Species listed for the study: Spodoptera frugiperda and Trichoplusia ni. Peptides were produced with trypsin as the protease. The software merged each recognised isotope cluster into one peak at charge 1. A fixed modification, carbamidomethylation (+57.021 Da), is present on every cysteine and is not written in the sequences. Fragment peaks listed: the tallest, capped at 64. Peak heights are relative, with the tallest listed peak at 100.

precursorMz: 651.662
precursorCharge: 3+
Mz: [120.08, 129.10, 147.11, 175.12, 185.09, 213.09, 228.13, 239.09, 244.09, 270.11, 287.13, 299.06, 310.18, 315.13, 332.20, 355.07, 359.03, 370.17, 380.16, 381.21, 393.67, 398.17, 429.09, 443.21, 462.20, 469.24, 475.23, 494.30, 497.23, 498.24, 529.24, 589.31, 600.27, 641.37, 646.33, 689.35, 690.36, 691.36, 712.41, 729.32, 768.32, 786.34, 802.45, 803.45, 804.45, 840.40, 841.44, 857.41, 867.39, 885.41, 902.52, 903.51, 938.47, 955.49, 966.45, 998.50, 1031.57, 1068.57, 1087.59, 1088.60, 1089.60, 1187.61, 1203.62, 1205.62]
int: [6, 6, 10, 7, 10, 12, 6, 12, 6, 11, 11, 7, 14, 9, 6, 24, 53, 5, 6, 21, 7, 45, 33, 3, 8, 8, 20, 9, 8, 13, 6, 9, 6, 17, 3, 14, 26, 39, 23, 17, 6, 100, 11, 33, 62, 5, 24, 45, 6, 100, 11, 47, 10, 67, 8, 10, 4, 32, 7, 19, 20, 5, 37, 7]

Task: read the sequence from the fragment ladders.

Since the precursor at m/z 651.662 has charge 3+, its neutral mass is 1951.964 Da.

Reading the y ions from the C-terminus, with water plus a proton (19.018) as the start:
y1 147.11: +128.09 = K
y2 310.18: +163.07 = Y
y3 381.21: +71.03 = A
y4 494.30: +113.09 = L/I
y5 641.37: +147.07 = F
y6 712.41: +71.04 = A
y7 841.44: +129.03 = E
y8 955.49: +114.05 = N
y9 1068.57: +113.08 = L/I
Step from the last y ion to MH+: 884.40 = a gap, not read here

b series, reading in from the N-terminus, initial value a proton (1.007):
b(n) 529.24: +528.23 = a gap, not read here
b(n) 600.27: +71.03 = A
b(n) 729.32: +129.05 = E
b(n) 786.34: +57.02 = G
b(n) 885.41: +99.07 = V
b(n) 998.50: +113.09 = L/I

These steps get as far as [528.23]AEGVLNEAFLAYK, leaving the gaps open. Mass does not tell L from I, so L stands for either.

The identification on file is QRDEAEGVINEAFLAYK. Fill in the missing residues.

QRDE accounts for the 528.23 gap (calc. 528.229).
The whole peptide comes to 1951.964 Da, against 1951.964 measured.

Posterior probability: 99%
Peak assignments: 120.08 immonium F | 129.10 y1-18 | 147.11 y1 | 228.13 IN internal | 244.09 NE internal | 310.18 y2 | 315.13 NEA internal | 332.20 AFL internal | 381.21 y3 | 393.67 b7^2 | 443.21 b8^2 | 462.20 NEAF internal | 469.24 y8-18^2 | 494.30 y4 | 529.24 b4 | 600.27 b5 | 641.37 y5 | 712.41 y6 | 729.32 b6 | 768.32 b7-18 | 786.34 b7 | 841.44 y7 | 857.41 a8 | 867.39 b8-18 | 885.41 b8 | 938.47 y8-17 | 955.49 y8 | 998.50 b9 | 1068.57 y9